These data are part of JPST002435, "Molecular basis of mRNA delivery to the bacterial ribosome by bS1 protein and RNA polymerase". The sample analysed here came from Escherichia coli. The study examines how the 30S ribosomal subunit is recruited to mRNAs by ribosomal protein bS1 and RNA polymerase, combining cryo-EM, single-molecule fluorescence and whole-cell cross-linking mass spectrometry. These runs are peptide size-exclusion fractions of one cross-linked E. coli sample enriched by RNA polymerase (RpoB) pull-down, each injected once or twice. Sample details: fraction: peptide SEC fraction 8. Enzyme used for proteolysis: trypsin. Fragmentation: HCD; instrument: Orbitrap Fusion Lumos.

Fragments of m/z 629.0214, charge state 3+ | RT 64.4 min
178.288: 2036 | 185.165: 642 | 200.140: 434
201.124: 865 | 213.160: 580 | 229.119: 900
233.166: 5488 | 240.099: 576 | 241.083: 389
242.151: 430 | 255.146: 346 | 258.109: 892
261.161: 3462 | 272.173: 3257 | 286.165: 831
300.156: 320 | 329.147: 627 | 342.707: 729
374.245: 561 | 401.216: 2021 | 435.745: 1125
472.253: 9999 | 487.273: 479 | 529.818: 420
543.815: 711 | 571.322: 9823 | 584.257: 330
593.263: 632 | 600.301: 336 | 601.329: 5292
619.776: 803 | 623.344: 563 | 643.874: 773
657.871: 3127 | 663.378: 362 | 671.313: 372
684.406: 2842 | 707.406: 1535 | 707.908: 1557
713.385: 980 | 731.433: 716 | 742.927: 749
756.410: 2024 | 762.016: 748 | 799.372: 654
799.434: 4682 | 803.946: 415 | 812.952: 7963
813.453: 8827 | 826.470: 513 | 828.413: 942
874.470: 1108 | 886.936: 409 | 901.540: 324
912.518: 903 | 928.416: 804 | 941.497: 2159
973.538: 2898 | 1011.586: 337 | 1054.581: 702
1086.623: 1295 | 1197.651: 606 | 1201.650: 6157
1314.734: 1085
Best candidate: FILGEKGEVLDIVAEPR (99%)
PTMs: none | Precursor error: +3.6 ppm | Share of listed intensity explained: 83% | Cleavages seen: 12 of 16 | Species: Escherichia coli | Observed mass: 1884.042 Da
Peaks accounted for:
m/z 185.165: int(VL-CO)
m/z 201.124: int(EV-CO)
m/z 213.160: int(VL)
m/z 229.119: int(EV)
m/z 233.166: a2
m/z 255.146: y2-NH3
m/z 261.161: b2
m/z 272.173: y2
m/z 286.165: y5++
m/z 300.156: int(LGE)
m/z 342.707: y6++
m/z 374.245: b3
m/z 401.216: y3
m/z 472.253: y4
m/z 487.273: b9++
m/z 543.815: b10++
m/z 571.322: y5
m/z 601.329: b11++
m/z 623.344: prec-NH3+++
m/z 657.871: b12++
m/z 663.378: y12++
m/z 684.406: y6
m/z 707.406: b13++
m/z 707.908: b13++ iso1
m/z 742.927: b14++
m/z 756.410: y14++
m/z 799.434: y7
m/z 803.946: y15-H2O++
m/z 812.952: y15++
m/z 813.453: y15++ iso1
m/z 874.470: b8
m/z 912.518: y8
m/z 973.538: b9
m/z 1011.586: y9
m/z 1086.623: b10
m/z 1197.651: y11
m/z 1201.650: b11
m/z 1314.734: b12